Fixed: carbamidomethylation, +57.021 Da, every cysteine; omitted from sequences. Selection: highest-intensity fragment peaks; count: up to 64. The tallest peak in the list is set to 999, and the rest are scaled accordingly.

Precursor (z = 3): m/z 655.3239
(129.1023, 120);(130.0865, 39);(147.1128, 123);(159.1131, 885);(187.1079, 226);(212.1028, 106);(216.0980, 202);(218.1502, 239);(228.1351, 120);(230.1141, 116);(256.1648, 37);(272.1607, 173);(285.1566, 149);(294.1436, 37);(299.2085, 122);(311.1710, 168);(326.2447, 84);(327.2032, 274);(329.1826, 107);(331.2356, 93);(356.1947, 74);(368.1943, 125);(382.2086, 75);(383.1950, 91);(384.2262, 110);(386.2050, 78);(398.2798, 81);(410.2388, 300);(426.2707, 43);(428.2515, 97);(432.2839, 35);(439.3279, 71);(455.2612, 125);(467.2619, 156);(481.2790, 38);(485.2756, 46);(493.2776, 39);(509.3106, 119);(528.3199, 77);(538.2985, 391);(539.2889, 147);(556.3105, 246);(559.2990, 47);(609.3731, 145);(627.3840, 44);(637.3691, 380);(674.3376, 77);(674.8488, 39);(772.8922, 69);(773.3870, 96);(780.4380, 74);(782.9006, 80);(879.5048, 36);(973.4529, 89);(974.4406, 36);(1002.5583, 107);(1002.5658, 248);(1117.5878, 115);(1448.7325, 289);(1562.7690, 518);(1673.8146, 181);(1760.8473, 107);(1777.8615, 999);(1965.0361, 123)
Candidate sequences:
1. SVSQNTTEN[+0.9840]GRDIETIAK, probability 0.98
PTMs: deamidation on N9
Elemental formula: C79H134N24O34
Precursor error: +0.2 ppm
Share of listed intensity explained: 48%
Backbone bonds with an ion: 10 of 17
Protein's organism: Trichoplusia ni
Residues the ladder does not order: S1-V2, S3-Q4, T7-E8, G10-E14
Fragment assignments: y(1)-H2O = 129.1023, y(1)-NH3 = 130.0865, y(1) = 147.1128, a(2) = 159.1131, b(2) = 187.1079, internal SQ = 216.0980, y(2) = 218.1502, y(5)-H2O²⁺ = 272.1607, y(3) = 331.2356, y(4) = 432.2839, y(9)-NH3²⁺ = 493.2776, y(10)²⁺ = 559.2990, y(12)²⁺ = 674.3376, y(14)-H2O²⁺ = 772.8922, y(14)-H2O²⁺ isotope = 773.3870, y(9) = 1002.5583, y(10) = 1117.5878, y(13) = 1448.7325, y(14) = 1562.7690, y(15)-NH3 = 1673.8146, y(16)-NH3 = 1760.8473, y(16) = 1777.8615

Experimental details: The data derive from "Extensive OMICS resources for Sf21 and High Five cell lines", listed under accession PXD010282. Species listed for the study: Spodoptera frugiperda and Trichoplusia ni. Recorded for this sample: strain: High Five; material: cells; extract: tryptic peptides, high pH reversed-phase prefractionated; method: MaxQuant Andromeda peak list, HCD FTMS. Digestion protease: trypsin. Note that fragments of known charge are reported as if singly charged.